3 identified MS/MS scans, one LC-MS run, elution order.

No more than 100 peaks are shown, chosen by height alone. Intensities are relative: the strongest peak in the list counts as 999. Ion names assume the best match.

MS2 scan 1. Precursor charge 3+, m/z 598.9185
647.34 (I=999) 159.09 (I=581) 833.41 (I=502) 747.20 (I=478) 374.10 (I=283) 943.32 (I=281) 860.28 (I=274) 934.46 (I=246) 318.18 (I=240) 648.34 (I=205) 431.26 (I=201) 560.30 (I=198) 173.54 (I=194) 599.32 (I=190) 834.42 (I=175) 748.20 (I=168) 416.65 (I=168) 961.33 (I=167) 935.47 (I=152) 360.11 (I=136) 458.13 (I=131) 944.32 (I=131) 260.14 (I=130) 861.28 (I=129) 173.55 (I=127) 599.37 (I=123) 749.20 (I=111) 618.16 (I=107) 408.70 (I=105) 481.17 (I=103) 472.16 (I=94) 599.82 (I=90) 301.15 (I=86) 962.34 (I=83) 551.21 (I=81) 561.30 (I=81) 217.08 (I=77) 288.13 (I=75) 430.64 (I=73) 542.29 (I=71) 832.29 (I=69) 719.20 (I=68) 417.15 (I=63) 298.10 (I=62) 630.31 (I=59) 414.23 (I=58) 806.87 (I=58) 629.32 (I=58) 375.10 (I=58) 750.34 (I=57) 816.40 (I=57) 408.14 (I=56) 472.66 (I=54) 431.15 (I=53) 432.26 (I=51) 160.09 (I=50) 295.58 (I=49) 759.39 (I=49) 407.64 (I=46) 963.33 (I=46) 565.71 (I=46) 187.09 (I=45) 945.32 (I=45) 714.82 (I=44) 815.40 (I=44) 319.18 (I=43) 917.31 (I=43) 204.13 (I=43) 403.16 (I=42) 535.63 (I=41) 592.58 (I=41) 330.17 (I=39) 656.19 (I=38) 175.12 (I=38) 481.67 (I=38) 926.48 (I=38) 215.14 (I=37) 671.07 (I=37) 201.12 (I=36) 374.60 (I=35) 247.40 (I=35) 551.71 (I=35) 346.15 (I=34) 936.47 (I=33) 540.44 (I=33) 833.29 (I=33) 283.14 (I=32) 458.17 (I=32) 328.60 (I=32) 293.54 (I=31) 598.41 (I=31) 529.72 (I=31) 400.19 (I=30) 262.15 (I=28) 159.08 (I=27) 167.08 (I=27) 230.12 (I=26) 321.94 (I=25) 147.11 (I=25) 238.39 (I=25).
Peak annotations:
ion	m/z
y1	147.11
y2	204.13
y3	318.18
y4	431.26
y5	560.30
y6	647.34
y7	833.41
y8	934.46
b3	458.13
b4	618.16
b5	747.20
b5++	374.10
b6	860.28
b6++	430.64
b7	961.33
b7++	481.17
y3-NH3	301.15
y4-NH3	414.23
y5-H2O	542.29
y6-H2O	629.32
y6-NH3	630.31
y7-H2O	815.40
y7-NH3++	408.70
b7-H2O	943.32
b7-H2O++	472.16
a5	719.20
a6	832.29
prec-H2O+++	592.58
internal-LT	215.14
internal-SE	217.08
internal-TW-CO	260.14
internal-TW	288.13
internal-C[Carbamidomethyl]H	298.10
internal-SEI	330.17
internal-C[Carbamidomethyl]EL	403.16
imm. W	159.09
imm. W isotope	160.09
y3 isotope	319.18
b5++ isotope	374.60
b6++ isotope	431.15
y4 isotope	432.26
b7-H2O++ isotope	472.66
b7++ isotope	481.67
y5 isotope	561.30
y6 isotope	648.34
b5 isotope	748.20
b5 2nd isotope	749.20
y7-H2O isotope	816.40
a6 isotope	833.29
y7 isotope	834.42
b6 isotope	861.28
y8 isotope	935.47
y8 2nd isotope	936.47
b7-H2O isotope	944.32
b7 isotope	962.34
Proposed peptide: C[Carbamidomethyl]C[Carbamidomethyl]HC[Carbamidomethyl]ELTWSEINGK selected as M+1 (0.99)

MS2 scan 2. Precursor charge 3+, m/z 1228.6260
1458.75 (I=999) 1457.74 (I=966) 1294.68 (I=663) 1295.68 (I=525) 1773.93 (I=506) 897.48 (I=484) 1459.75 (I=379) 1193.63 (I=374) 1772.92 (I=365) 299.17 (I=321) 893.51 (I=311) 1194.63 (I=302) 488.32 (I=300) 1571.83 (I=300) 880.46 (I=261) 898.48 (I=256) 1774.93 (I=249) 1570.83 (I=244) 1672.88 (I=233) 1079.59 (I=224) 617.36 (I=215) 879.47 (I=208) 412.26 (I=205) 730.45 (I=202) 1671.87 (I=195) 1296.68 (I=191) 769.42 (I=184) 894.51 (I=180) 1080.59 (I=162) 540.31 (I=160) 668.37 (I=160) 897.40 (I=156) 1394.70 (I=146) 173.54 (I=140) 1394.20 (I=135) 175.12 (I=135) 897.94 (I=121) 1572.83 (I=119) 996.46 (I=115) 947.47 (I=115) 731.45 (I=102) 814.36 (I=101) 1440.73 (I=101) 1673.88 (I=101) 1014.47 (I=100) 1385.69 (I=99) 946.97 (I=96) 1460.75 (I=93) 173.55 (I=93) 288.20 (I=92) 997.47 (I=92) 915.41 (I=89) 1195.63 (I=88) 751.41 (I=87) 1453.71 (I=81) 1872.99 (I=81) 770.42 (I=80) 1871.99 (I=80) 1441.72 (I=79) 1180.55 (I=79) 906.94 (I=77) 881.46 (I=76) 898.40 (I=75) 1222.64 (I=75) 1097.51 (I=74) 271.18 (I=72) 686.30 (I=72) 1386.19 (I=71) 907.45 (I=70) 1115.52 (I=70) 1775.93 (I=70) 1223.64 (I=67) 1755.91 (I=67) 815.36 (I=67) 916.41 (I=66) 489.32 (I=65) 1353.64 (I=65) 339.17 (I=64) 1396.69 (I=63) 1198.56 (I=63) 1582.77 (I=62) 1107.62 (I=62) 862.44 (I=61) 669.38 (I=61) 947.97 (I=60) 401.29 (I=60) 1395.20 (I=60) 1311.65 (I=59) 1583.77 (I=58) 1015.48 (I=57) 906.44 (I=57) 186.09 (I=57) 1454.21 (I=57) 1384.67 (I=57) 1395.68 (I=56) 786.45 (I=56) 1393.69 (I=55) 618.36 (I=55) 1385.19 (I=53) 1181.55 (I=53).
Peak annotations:
ion	m/z
y1	175.12
y2	288.20
y3	401.29
y4	488.32
y5	617.36
y6	730.45
y7	893.51
y8	1079.59
y9	1193.63
y10	1294.68
y11	1457.74
y12	1570.83
y13	1671.87
y14	1772.92
y15	1871.99
y24++	1393.69
b2	186.09
b3	299.17
b4	412.26
b5	540.31
b6	668.37
b7	769.42
b8	897.48
b10	1107.62
b11	1222.64
b15	1582.77
y11-NH3	1440.73
y14-NH3	1755.91
y24-NH3++	1385.19
b7-H2O	751.41
b8-H2O	879.47
b8-NH3	880.46
a3	271.18
y4 isotope	489.32
y5 isotope	618.36
b6 isotope	669.38
y6 isotope	731.45
b7 isotope	770.42
b8-NH3 isotope	881.46
y7 isotope	894.51
b8 isotope	898.48
y8 isotope	1080.59
y9 isotope	1194.63
y9 2nd isotope	1195.63
b11 isotope	1223.64
y10 isotope	1295.68
y10 2nd isotope	1296.68
y24-NH3++ isotope	1385.69
y24-NH3++ 2nd isotope	1386.19
y24++ isotope	1394.20
y24++ 2nd isotope	1394.70
y24++ 3rd isotope	1395.20
y11-NH3 isotope	1441.72
y11 isotope	1458.75
y11 2nd isotope	1459.75
y11 3rd isotope	1460.75
y12 isotope	1571.83
y12 2nd isotope	1572.83
b15 isotope	1583.77
y13 isotope	1672.88
y13 2nd isotope	1673.88
y14 isotope	1773.93
y14 2nd isotope	1774.93
y14 3rd isotope	1775.93
y15 isotope	1872.99
Proposed peptide: NALLQQTQPLDSSGEQTVTTLYTNWYLESLLR selected as M+1 (0.99)

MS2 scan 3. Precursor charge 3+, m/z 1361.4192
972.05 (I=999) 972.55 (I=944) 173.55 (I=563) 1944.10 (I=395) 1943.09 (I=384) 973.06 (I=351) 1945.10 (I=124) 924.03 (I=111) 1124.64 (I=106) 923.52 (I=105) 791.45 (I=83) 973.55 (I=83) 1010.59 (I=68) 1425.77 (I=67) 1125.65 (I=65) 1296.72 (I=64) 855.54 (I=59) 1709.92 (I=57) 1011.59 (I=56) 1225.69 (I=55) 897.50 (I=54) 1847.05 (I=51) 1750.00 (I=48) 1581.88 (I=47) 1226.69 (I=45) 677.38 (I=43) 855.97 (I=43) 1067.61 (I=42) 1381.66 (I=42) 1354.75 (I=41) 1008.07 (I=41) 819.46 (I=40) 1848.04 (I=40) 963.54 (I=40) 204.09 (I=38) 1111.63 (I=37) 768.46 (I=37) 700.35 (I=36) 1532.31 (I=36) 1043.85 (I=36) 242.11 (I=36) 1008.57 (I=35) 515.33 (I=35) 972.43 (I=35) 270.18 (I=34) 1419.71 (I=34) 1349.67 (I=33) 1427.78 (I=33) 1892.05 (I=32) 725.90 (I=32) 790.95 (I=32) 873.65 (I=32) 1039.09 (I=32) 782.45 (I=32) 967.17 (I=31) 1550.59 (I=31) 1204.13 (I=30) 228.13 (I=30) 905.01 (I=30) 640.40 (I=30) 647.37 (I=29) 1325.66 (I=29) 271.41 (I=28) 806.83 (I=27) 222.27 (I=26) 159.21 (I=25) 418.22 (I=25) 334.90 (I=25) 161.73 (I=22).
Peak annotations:
ion	m/z
y4	515.33
y7	855.54
y9	1067.61
y10	1124.64
y11	1225.69
y12	1296.72
y13	1425.77
y17++	923.52
y18	1943.09
y18++	972.05
b3	270.18
b7	640.40
b8	768.46
b9	897.50
b10	1010.59
b11	1111.63
b16	1709.92
y18-NH3++	963.54
b18-H2O	1892.05
internal-NL	228.13
y17++ isotope	924.03
y18++ isotope	972.55
y18++ 2nd isotope	973.06
y18++ 3rd isotope	973.55
b10 isotope	1011.59
y10 isotope	1125.65
y11 isotope	1226.69
y18 isotope	1944.10
y18 2nd isotope	1945.10
Proposed peptide: VLGISGLQELTLENLEVTGTAPPPLLEATGPDLNILNLR selected as M+1 (0.90)

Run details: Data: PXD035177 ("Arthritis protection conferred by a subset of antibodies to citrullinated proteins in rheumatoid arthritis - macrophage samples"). The origin of the sample is Mus musculus. The study tests whether monoclonal anti-citrullinated protein antibodies from rheumatoid arthritis patients are pathogenic or protective in mouse arthritis models. For this dataset, proteins from LPS-stimulated mouse macrophages were immunoprecipitated with biotinylated monoclonal antibodies (E4, the L2 antibody and the E4 mutant) to compare which proteins each antibody binds. The sample: material: macrophage protein extract; treatment: LPS stimulation overnight; dose: 500 ng/ml LPS; extract: immunoprecipitation with biotinylated monoclonal antibody. The proteins underwent trypsin digestion. Instrument used: Orbitrap Fusion Lumos. Fragmentation used: HCD.